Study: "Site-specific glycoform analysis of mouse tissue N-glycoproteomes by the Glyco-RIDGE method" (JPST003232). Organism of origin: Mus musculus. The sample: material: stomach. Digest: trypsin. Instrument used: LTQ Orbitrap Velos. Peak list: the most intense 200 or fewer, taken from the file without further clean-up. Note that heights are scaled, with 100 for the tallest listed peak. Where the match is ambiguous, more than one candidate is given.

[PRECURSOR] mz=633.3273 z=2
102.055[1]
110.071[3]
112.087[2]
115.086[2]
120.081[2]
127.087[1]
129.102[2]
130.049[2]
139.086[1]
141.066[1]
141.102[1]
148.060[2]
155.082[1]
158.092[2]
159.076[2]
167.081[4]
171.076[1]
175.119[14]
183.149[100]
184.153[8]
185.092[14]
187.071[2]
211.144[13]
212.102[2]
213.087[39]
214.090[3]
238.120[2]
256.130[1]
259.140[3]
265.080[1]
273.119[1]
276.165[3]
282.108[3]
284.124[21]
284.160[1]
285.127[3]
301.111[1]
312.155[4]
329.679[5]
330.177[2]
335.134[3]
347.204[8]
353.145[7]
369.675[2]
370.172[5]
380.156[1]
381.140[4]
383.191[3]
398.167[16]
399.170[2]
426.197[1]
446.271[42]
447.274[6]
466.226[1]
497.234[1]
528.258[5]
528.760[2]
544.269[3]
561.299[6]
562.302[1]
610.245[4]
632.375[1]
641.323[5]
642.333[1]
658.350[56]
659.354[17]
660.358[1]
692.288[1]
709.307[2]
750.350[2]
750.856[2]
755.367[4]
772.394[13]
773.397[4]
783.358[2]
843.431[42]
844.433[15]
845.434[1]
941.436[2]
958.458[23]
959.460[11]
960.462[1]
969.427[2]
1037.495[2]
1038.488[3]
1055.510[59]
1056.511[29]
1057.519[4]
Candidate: PIPDANPDVATR
Probability: 0.99
Elemental formula: C54H88N16O19
Precursor mass error: -0.9 ppm
Cleavages seen: 10 of 11
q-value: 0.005
Protein: Cyclin-dependent kinase inhibitor 1C (Cdkn1c, P49919)
Neutral mass: 1264.640 Da
Peptide ends: one end was not made by the enzyme
Peak identities: 175.119 (y1 +R) | 276.165 (y2 +T) | 347.204 (y3 +A) | 446.271 (y4 +V) | 561.299 (y5 +D) | 658.350 (y6 +P) | 329.679 (y6^2) | 772.394 (y7 +N) | 843.431 (y8 +A) | 958.458 (y9 +D) | 1055.510 (y10 +P) | 528.258 (y10^2) | 211.144 (b2 +PI) | 158.092 (y1-NH3) | 259.140 (y2-NH3) | 544.269 (y5-NH3) | 641.323 (y6-NH3) | 755.367 (y7-NH3) | 941.436 (y9-NH3) | 1037.495 (y10-H2O) | 1038.488 (y10-NH3) | 183.149 (a2) | 159.076 (DA-CO internal) | 185.092 (PD-CO internal) | 187.071 (DA internal) | 212.102 (NP internal) | 213.087 (PD internal) | 284.124 (PDA internal) | 312.155 (PDV internal) | 383.191 (PDVA internal) | 398.167 (PDAN internal) | 426.197 (NPDV internal) | 610.245 (PDANPD internal) | 112.087 (R-NH3 immonium) | 184.153 (a2+i) | 214.090 (PD internal+i) | 285.127 (PDA internal+i) | 330.177 (y6^2+i) | 399.170 (PDAN internal+i) | 447.274 (y4+i) | 528.760 (y10^2+i) | 562.302 (y5+i) | 659.354 (y6+i) | 660.358 (y6+2i) | 773.397 (y7+i) | 844.433 (y8+i) | 845.434 (y8+2i) | 959.460 (y9+i) | 960.462 (y9+2i) | 1056.511 (y10+i) | 1057.519 (y10+2i)